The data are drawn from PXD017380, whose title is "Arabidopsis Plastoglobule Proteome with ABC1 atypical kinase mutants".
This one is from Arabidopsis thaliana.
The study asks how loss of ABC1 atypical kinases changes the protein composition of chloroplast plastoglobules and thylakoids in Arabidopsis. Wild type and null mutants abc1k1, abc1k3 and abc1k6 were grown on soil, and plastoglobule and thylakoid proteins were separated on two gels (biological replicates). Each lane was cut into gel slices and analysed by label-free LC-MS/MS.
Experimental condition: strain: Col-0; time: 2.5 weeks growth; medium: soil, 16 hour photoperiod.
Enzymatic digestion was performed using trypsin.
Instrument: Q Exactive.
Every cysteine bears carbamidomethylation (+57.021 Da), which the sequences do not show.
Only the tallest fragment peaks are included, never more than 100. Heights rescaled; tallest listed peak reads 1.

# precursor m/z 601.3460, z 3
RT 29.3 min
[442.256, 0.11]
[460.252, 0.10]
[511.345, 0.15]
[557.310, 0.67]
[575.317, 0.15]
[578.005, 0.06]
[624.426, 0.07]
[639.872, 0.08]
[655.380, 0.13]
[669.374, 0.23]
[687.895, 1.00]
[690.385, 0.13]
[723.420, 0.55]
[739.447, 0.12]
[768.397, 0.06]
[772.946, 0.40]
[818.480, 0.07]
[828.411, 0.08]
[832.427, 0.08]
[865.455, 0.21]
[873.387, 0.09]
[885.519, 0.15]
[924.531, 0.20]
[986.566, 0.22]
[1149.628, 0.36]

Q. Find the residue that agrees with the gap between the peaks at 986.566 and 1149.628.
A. The separation is 163.062, consistent with tyrosine (Y) at residue mass 163.063.

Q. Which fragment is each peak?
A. y4 = 460.252, y5 = 557.310, y8 = 885.519, y9 = 986.566, y10 = 1149.628, y10(2+) = 575.317, y12(2+) = 687.895, y13(2+) = 723.420, y14(2+) = 772.946, int PKYTSI = 690.385

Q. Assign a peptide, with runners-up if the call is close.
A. ASVVAPKYTSIKPLGDR (confidence 99%)

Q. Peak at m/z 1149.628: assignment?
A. Peak at m/z 1149.628, assigned y10: the last 10 residues (YTSIKPLGDR), charge 1+.

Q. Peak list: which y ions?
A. y4, y5, y8, y9, y10, y12, y13 and y14.

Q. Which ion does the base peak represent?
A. m/z 687.895 is identified as y12(2+), representing the last 12 residues (PKYTSIKPLGDR), charge 2+.